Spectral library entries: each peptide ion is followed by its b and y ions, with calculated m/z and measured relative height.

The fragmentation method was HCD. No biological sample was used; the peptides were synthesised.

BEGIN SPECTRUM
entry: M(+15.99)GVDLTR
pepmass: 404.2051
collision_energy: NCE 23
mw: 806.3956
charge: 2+
Mass                  relative abundance    annotation
-----------------------------------------------------------------
175.119               81                    y1
205.064               225                   b2
252.642               14                    y4++
276.167               233                   y2
302.177               43                    y5++
304.133               312                   b3
389.251               191                   y3
419.159               41                    b4
504.278               999                   y4
603.346               222                   y5
660.367               375                   y6
END SPECTRUM

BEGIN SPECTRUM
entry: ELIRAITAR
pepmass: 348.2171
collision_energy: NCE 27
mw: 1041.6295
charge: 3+
Mass                  relative abundance    annotation
-----------------------------------------------------------------
174.106               23                    y3++
175.119               210                   y1
230.648               5                     y4++
243.134               10                    b2
246.156               114                   y2
344.217               660                   y6++
347.204               999                   y3
400.759               608                   y7++
457.301               125                   y8++
460.288               83                    y4
512.319               5                     b4
531.325               98                    y5
583.356               17                    b5
END SPECTRUM

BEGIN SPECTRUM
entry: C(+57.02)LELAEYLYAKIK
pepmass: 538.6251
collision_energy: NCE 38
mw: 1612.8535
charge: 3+
Mass                  relative abundance    annotation
-----------------------------------------------------------------
147.113               224                   y1
260.197               292                   y2
274.122               354                   b2
311.700               93                    y5++
368.242               41                    y6++
388.292               291                   y3
403.165               731                   b3
449.773               34                    y7++
459.329               538                   y4
516.249               226                   b4
549.813               31                    y9++
587.286               183                   b5
606.355               11                    y10++
622.392               999                   y5
716.328               178                   b6
735.476               398                   y6
879.392               31                    b7
898.540               218                   y7
1027.582              108                   y8
1098.619              116                   y9
1211.703              9                     y10
END SPECTRUM

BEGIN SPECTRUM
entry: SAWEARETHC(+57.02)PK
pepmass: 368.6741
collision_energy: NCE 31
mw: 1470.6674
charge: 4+
Mass                  relative abundance    annotation
-----------------------------------------------------------------
147.113               223                   y1
159.076               261                   b2
244.166               802                   y2
271.131               54                    y4++
321.655               57                    y5++
333.499               33                    y8+++
351.172               18                    b6++
376.514               50                    y9+++
386.176               58                    y6++
404.196               276                   y3
438.540               14                    y10+++
464.227               40                    y7++
499.745               389                   y8++
534.747               14                    b9++
541.255               46                    y4
564.267               999                   y9++
642.303               27                    y5
657.306               190                   y10++
771.345               24                    y6
END SPECTRUM

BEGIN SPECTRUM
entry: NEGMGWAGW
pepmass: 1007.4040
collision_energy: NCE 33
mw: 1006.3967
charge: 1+
Mass                  relative abundance    annotation
-----------------------------------------------------------------
205.097               388                   y1
244.093               654                   b2
262.119               460                   y2
301.114               999                   b3
333.156               299                   y3
489.176               203                   b5
519.235               69                    y4
675.255               216                   b6
746.293               491                   b7
803.314               122                   b8
END SPECTRUM

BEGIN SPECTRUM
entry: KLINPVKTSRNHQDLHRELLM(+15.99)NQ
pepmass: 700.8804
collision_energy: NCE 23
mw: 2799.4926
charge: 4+
Mass                  relative abundance    annotation
-----------------------------------------------------------------
147.076               950                   y1
242.186               96                    b2
261.119               269                   y2
355.270               100                   b3
408.155               118                   y3
544.637               87                    b14+++
582.332               75                    b15+++
585.308               389                   y9++
723.066               196                   b18+++
760.761               171                   b19+++
798.456               549                   b20+++
816.084               273                   y20+++
816.452               678                   b14++
847.467               994                   b21+++
853.778               424                   y21+++
885.482               999                   b22+++
891.473               339                   y22+++
919.467               112                   y7
END SPECTRUM

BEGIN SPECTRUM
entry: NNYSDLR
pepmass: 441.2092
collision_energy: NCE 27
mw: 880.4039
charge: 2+
Mass                  relative abundance    annotation
-----------------------------------------------------------------
175.119               131                   y1
229.093               408                   b2
245.635               2                     y4++
288.203               999                   y2
327.166               31                    y5++
384.188               13                    y6++
392.156               101                   b3
403.230               385                   y3
490.262               847                   y4
594.215               4                     b5
653.325               871                   y5
767.368               125                   y6
END SPECTRUM

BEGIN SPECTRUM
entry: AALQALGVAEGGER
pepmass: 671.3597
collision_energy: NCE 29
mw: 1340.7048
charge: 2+
Mass                  relative abundance    annotation
-----------------------------------------------------------------
143.081               50                    b2
175.119               49                    y1
256.166               134                   b3
304.162               6                     y2
361.183               14                    y3
384.224               131                   b4
418.204               161                   y4
444.233               5                     y9++
455.261               179                   b5
543.781               16                    y11++
547.247               101                   y5
568.345               46                    b6
618.284               357                   y6
625.367               24                    b7
717.353               159                   y7
724.435               16                    b8
774.374               999                   y8
795.472               2                     b9
887.458               524                   y9
958.495               534                   y10
1086.554              155                   y11
1199.638              21                    y12
END SPECTRUM

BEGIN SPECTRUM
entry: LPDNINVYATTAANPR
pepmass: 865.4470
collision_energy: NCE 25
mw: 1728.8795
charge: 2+
Mass                  relative abundance    annotation
-----------------------------------------------------------------
175.119               18                    y1
211.144               69                    b2
272.172               282                   y2
326.171               104                   b3
386.215               148                   y3
440.214               502                   b4
457.252               119                   y4
528.289               143                   y5
553.298               467                   b5
629.337               182                   y6
667.341               167                   b6
730.384               318                   y7
760.379               9                     y14++
766.409               332                   b7
801.421               485                   y8
808.905               614                   y15++
929.473               91                    b8
964.485               999                   y9
1000.510              57                    b9
1063.553              223                   y10
1101.557              21                    b10
1177.596              618                   y11
1202.605              9                     b11
1273.642              17                    b12
1290.680              85                    y12
1344.679              17                    b13
1404.723              49                    y13
1458.722              33                    b14
1519.750              67                    y14
1616.803              9                     y15
END SPECTRUM

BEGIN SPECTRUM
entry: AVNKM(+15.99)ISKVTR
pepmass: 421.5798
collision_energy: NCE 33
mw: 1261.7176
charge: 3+
Mass                  relative abundance    annotation
-----------------------------------------------------------------
171.113               364                   b2
175.119               323                   y1
252.169               49                    y4++
276.167               268                   y2
280.647               14                    b5++
285.156               49                    b3
295.685               61                    y5++
352.227               37                    y6++
375.235               754                   y3
413.251               80                    b4
425.744               200                   y7++
489.792               509                   y8++
503.330               553                   y4
546.813               866                   y9++
560.286               86                    b5
590.362               999                   y5
596.348               114                   y10++
673.370               29                    b6
703.446               939                   y6
850.482               364                   y7
END SPECTRUM